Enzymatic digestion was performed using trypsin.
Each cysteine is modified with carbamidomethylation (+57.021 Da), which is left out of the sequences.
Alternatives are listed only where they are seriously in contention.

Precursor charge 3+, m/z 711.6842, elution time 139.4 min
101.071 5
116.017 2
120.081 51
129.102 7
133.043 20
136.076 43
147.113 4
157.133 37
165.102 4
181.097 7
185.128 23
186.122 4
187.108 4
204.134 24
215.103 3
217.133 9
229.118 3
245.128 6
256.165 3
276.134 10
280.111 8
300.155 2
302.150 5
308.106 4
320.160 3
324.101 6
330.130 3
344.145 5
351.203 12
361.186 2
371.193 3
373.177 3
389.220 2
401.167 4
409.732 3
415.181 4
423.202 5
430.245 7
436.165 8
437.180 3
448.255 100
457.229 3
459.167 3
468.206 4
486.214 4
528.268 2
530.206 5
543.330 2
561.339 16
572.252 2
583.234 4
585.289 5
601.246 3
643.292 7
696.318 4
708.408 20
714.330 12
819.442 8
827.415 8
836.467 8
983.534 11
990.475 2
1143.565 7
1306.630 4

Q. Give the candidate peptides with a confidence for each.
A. ALADDVELYCFQFLPFGK - 0.99

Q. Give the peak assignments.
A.
Imm-Q 101.071
Imm-F 120.081
y1-18 129.102
Imm-C(cam) 133.043
Imm-Y 136.076
y1 147.113
a2 157.133
b2 185.128
y2-18 186.122
y2-17 187.108
y2 204.134
internal-DV 215.103
internal-PF-28 217.133
internal-VE 229.118
internal-PF 245.128
b3 256.165
internal-FQ 276.134
internal-CF-28 280.111
internal-LAD 300.155
internal-PFG 302.150
internal-CF 308.106
internal-YC 324.101
internal-DDV 330.130
internal-DVE 344.145
y3 351.203
b4 371.193
internal-QFL 389.220
internal-ADDV 401.167
internal-LADD 415.181
internal-FQF 423.202
y4-18 430.245
internal-CFQ 436.165
y4 448.255
internal-DVEL 457.229
b5-18 468.206
y5 561.339
internal-CFQF 583.234
b6 585.289
b7-18 696.318
y6 708.408
b7 714.330
y7-17 819.442
b8 827.415
y7 836.467
y8 983.534
b9 990.475
y9 1143.565
y10 1306.630

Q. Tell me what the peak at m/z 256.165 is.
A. m/z 256.165 represents b3, namely the first 3 residues (ALA), charge 1+.

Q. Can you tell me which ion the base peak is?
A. The peak at m/z 448.255 is y4: the last 4 residues (PFGK), charge 1+.